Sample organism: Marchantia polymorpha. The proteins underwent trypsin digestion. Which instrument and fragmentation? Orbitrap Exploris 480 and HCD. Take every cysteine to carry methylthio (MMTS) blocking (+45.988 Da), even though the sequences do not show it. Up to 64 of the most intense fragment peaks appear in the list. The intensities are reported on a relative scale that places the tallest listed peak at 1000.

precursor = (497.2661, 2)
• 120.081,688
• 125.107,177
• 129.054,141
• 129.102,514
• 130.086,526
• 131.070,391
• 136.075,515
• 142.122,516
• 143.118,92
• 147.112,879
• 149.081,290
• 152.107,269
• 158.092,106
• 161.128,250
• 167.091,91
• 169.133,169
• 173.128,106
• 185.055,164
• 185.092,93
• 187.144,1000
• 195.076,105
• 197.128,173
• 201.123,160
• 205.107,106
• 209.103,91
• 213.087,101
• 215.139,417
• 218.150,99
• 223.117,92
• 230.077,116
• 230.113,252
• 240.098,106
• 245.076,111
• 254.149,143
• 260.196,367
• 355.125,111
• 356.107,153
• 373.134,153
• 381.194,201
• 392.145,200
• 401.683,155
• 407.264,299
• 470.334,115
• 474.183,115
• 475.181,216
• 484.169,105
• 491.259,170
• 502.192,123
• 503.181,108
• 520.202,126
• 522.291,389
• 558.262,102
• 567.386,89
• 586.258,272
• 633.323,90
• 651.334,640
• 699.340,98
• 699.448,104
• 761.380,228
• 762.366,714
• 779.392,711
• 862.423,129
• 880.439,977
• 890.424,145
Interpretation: LTQEDFLK
Est. probability: 0.99
Not ruled out: none found
Modified residues: none | Elemental formula: C45H72N10O15 | Error: -0.2 ppm | Bond coverage: 7 of 7 | Stretches of unproven order: none
Peak labels:
y1 147.112
y2 260.196
y3 407.264
y4 522.291
y5 651.334
y6 779.392
y7 880.439
b2 215.139
y1-H2O 129.102
y1-NH3 130.086
y5-H2O 633.323
y6-H2O 761.380
y6-NH3 762.366
y6-H2O²⁺ 381.194
y7-H2O 862.423
b2-H2O 197.128
a2 187.144
internal TQ 230.113
internal ED 245.076
internal QED-H2O 355.125
internal QED 373.134
internal EDF 392.145
internal TQED 474.183
internal QEDF 520.202
imm F 120.081